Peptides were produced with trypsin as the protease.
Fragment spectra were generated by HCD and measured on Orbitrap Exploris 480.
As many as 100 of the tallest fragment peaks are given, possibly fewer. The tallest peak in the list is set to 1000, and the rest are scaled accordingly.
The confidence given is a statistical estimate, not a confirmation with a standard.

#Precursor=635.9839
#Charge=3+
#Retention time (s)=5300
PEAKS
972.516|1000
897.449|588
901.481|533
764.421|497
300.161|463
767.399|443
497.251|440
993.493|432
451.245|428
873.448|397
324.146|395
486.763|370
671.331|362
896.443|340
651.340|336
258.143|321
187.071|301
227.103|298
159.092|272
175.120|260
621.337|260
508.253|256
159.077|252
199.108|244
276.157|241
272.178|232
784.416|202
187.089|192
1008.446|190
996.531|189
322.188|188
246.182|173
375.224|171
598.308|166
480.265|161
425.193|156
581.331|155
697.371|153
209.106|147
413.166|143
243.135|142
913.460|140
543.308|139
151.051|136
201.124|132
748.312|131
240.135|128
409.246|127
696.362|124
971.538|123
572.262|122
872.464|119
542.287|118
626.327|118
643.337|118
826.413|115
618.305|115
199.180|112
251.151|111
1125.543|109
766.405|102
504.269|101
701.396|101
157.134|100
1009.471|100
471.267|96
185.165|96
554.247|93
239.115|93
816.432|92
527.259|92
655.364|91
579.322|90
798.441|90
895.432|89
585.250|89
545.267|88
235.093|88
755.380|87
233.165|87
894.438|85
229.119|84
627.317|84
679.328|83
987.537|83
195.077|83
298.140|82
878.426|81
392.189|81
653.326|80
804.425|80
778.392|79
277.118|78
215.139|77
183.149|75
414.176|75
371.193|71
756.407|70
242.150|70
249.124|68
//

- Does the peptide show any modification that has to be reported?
  Nope.

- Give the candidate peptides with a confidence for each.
  1. WHTFVLEPEADTAYVK, 0.99

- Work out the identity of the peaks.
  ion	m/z
imm. W	159.092
y2	246.182
int. PEA	298.140
b2	324.146
y3	409.246
int. PEAD	413.166
b3	425.193
y9 2+	497.251
b4-H2O	554.247
b4	572.262
y5	581.331
int. PEADTA	585.250
y11 2+	618.305
a5	643.337
b5-H2O	653.326
b5	671.331
y6-NH3	679.328
y6	696.362
b6-H2O	766.405
y7	767.399
b6	784.416
y8-H2O	878.426
y8	896.443
b7	913.460
y9	993.493

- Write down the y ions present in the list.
  y2, y3, y5, y6, y7, y8, y9 and y11.